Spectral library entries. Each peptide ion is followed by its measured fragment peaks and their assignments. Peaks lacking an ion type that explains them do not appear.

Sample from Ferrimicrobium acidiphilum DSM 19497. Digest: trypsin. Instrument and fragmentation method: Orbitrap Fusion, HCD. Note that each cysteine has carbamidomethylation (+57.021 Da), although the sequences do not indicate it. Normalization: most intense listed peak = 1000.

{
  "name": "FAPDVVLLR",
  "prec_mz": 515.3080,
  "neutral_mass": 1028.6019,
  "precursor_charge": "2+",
  "peak_list": [[120.080, 115, "F immonium"], [185.092, 56, "internal-PD-CO"], [191.118, 169, "a2"], [213.086, 119, "internal-PD"], [219.112, 83, "b2"], [312.156, 75, "internal-PDV"], [401.286, 71, "y3"], [406.255, 1000, "y7(2+)"], [500.357, 140, "y4"], [599.426, 188, "y5"], [714.452, 223, "y6"], [811.504, 466, "y7"]]
}
P(correct): 99%

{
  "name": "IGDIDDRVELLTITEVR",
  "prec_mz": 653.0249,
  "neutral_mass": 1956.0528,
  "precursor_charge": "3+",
  "peak_list": [[171.113, 51, "b2"], [187.144, 29, "internal-LT-CO"], [215.139, 30, "internal-LT"], [274.188, 76, "y2"], [286.140, 102, "b3"], [403.231, 40, "y3"], [504.279, 218, "y4"], [507.251, 85, "b9(2+)"], [563.793, 102, "b10(2+)"], [617.365, 189, "y5"], [661.853, 51, "b12-H2O(2+)"], [662.355, 54, "b12-H2O(2+) iso1"], [664.907, 32, "y11(2+)"], [665.405, 40, "y11(2+) iso1"], [718.412, 424, "y6"], [722.414, 103, "y12(2+)"], [770.922, 36, "y13-H2O(2+)"], [771.410, 36, "y13-NH3(2+)"], [779.930, 228, "y13(2+)"], [831.499, 116, "y7"], [836.472, 145, "y14(2+)"], [836.972, 171, "y14(2+) iso1"], [885.478, 49, "y15-NH3(2+)"], [893.984, 297, "y15(2+)"], [894.485, 361, "y15(2+) iso1"], [913.492, 50, "y16-H2O(2+)"], [913.991, 89, "y16-H2O(2+) iso1"], [922.495, 781, "y16(2+)"], [922.997, 1000, "y16(2+) iso1"], [944.578, 49, "y8"], [1013.494, 202, "b9"], [1126.576, 230, "b10"], [1239.661, 83, "b11"], [1322.693, 32, "b12-H2O"], [1340.708, 30, "b12"]]
}
P(correct): 99%